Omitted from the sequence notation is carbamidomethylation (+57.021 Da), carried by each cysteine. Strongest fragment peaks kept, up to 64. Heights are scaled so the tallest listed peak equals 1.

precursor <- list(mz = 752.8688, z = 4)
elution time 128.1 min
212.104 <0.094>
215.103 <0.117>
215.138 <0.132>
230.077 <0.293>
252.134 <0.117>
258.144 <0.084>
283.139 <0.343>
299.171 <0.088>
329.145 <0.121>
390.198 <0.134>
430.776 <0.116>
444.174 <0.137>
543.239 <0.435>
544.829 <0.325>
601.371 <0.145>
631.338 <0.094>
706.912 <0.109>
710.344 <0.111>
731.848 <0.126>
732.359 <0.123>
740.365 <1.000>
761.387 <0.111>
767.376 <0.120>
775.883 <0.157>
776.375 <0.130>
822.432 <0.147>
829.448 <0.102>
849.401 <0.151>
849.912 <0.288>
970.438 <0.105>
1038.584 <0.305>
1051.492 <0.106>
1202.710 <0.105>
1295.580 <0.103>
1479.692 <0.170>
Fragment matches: 390.20 = y3, 631.34 = y5, 1479.69 = y13, 740.37 = y13++, 775.88 = y14++, 849.40 = y15++, 761.39 = y20+++, 215.10 = b2, 444.17 = b4, 543.24 = b5, 258.14 = y2-H2O, 731.85 = y13-NH3++, 767.38 = y14-NH3++, 710.34 = b7-NH3, 1051.49 = b10-H2O, 230.08 = internal-DN, 283.14 = internal-PGQ, 299.17 = internal-LAN, 329.15 = internal-VDN
ID: DVDNVLANLDEIFAPGQLNHSDQINEK
Conf.: high
Mods: none; Molecular formula: C129H202N36O47; Theoretical neutral mass: 3007.4523 Da; Mass error: -2.1 ppm; Bond coverage: 9 of 26; Protein's organism: Streptococcus mutans; Order not shown by the fragments: D1-V2, D3-N4, L6-A7, N8-I12, P15-D22, Q23-I24, N25-K27

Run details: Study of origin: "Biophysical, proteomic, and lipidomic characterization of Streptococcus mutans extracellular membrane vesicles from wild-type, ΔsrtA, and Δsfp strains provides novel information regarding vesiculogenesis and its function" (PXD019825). Source species: Streptococcus mutans serotype C. Sample conditions: material: cytoplasmic membrane; medium: Terleckyj defined medium; genotype: srtA deletion. Proteolysis: trypsin. Instrument used: Q Exactive HF.